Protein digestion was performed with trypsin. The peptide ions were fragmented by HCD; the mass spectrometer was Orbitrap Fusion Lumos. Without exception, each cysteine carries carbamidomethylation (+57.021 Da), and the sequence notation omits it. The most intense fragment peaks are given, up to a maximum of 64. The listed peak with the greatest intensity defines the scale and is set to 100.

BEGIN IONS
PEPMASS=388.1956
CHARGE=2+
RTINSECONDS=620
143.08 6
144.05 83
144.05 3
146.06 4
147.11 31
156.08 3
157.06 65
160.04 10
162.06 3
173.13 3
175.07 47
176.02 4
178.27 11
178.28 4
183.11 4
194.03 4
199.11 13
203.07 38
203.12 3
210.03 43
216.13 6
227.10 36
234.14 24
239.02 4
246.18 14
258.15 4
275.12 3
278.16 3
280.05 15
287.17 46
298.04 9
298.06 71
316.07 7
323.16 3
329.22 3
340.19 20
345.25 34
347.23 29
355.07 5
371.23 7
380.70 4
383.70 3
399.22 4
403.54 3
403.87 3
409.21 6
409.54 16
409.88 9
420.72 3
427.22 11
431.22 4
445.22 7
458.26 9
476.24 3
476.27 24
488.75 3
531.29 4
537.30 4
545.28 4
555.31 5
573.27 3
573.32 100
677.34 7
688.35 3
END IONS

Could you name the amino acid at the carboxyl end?
Residue: lysine (K).

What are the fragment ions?
147.11 -> y1 | 234.14 -> y2 | 347.23 -> y3 | 476.27 -> y4 | 573.32 -> y5 | 287.17 -> y5²⁺ | 688.35 -> y6 | 203.07 -> b2 | 216.13 -> y2-H2O | 329.22 -> y3-H2O | 458.26 -> y4-H2O | 555.31 -> y5-H2O | 278.16 -> y5-H2O²⁺ | 175.07 -> a2 | 340.19 -> internal-PEL | 427.22 -> internal-PELS

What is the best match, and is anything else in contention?
SDPELSK
Assignment confidence: secure, 99%

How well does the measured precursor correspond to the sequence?
m/z (calc) = 388.1953; error = +0.9 ppm.

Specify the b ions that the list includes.
b2.

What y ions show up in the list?
y1, y2, y3, y4, y5 and y6.

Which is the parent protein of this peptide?
Nipped-B-like protein (NIPBL, Q6KC79, Homo sapiens), residues 604 to 610 (other genes whose proteins hold it: 1).